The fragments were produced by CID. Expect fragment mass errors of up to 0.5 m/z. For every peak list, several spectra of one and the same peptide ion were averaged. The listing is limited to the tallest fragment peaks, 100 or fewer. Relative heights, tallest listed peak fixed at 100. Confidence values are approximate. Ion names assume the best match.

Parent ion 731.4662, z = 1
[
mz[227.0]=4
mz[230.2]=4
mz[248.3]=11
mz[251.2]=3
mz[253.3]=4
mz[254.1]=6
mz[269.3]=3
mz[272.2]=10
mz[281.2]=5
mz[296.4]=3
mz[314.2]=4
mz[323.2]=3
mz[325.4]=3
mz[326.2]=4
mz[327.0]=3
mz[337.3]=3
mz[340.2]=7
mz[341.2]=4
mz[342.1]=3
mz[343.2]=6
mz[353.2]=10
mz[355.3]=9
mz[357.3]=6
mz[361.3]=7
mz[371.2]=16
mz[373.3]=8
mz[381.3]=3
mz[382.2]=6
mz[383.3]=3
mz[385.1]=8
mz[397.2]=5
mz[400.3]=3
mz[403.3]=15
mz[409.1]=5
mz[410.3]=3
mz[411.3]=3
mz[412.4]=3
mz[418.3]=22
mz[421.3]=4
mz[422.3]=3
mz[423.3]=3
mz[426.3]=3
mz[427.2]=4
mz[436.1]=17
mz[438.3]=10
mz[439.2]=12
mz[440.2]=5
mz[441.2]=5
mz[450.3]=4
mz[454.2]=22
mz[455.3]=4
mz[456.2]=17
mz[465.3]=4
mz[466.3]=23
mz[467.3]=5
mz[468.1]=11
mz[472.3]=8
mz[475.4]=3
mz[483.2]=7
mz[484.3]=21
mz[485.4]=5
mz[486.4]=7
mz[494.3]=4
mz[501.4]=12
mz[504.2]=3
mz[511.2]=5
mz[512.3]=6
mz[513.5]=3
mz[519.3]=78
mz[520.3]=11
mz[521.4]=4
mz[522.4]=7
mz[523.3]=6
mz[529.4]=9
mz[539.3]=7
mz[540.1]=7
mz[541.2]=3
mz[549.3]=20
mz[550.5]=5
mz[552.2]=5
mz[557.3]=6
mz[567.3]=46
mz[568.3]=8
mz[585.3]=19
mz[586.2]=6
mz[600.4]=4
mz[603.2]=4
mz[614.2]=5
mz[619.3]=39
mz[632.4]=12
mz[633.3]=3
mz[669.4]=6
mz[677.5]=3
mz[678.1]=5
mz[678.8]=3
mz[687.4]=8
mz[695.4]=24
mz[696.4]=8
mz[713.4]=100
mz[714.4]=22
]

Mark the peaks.
* 418.3 = y4
* 519.3 = y5 +T
* 632.4 = y6 +L
* 371.2 = b4
* 484.3 = b5 +L
* 585.3 = b6 +T
* 353.2 = b4-H2O
* 466.3 = b5-H2O
* 567.3 = b6-H2O
* 713.4 = precursor-H2O
* 467.3 = b5-H2O+i
* 485.4 = b5+i
* 520.3 = y5+i
* 568.3 = b6-H2O+i
* 586.2 = b6+i
* 633.3 = y6+i

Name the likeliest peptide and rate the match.
VLTGLTK (99%)

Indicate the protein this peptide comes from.
Malonyl CoA-acyl carrier protein transacylase (fabD, P0AAI9), residues 280 to 286.

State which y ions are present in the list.
y4, y5 and y6.

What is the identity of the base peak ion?
m/z 713.4 represents precursor-H2O, namely the whole peptide after loss of water.

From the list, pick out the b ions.
b4, b5 and b6.